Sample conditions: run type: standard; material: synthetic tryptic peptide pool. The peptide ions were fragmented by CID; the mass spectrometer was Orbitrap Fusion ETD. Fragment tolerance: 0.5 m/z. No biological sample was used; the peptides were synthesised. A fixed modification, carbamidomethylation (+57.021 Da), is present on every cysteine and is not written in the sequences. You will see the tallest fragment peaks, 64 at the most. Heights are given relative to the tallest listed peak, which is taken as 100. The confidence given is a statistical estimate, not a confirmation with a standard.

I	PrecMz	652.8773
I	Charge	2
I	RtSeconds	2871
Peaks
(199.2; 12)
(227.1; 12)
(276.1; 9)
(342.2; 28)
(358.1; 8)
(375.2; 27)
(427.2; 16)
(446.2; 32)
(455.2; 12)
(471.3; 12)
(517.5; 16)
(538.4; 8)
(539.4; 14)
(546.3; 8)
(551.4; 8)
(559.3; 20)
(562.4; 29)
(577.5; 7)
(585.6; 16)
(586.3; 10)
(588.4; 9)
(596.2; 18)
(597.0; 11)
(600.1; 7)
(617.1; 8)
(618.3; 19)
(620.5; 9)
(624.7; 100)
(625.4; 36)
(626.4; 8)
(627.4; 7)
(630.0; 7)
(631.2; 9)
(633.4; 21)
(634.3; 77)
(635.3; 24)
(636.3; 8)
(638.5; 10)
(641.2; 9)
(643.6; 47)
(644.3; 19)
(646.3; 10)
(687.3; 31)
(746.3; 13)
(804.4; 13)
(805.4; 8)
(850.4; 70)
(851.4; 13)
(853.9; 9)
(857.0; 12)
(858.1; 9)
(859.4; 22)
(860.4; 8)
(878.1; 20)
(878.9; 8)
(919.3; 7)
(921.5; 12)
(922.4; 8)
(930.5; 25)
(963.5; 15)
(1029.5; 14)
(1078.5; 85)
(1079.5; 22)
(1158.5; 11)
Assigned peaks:
276.1 y2+ +EK
375.2 y3+ +V
446.2 y4+ +A
559.3 y5+ +L
687.3 y6+ +Q
850.4 y7+ +Y
963.5 y8+ +L
1078.5 y9+ +D
227.1 b2+ +LL
342.2 b3+ +D
455.2 b4+ +L
618.3 b5+ +Y
746.3 b6+ +Q
859.4 b7+ +L
930.5 b8+ +A
1029.5 b9+ +V
1158.5 b10+ +E
358.1 y3-NH3+
199.2 a2+
427.2 a4+
643.6 p-H2O++
851.4 y7+ isotope
860.4 b7+ isotope
1079.5 y9+ isotope
Likeliest peptide: LLDLYQLAVEK (0.99)
Mods: none
Theoretical neutral mass: 1303.7388 Da
Mass error: +1.0 ppm
Explained intensity: 47%
Cleavages seen: 9 of 10
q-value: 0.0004
Precursor neutral mass: 1303.740 Da
Cleavage: one end was not made by the enzyme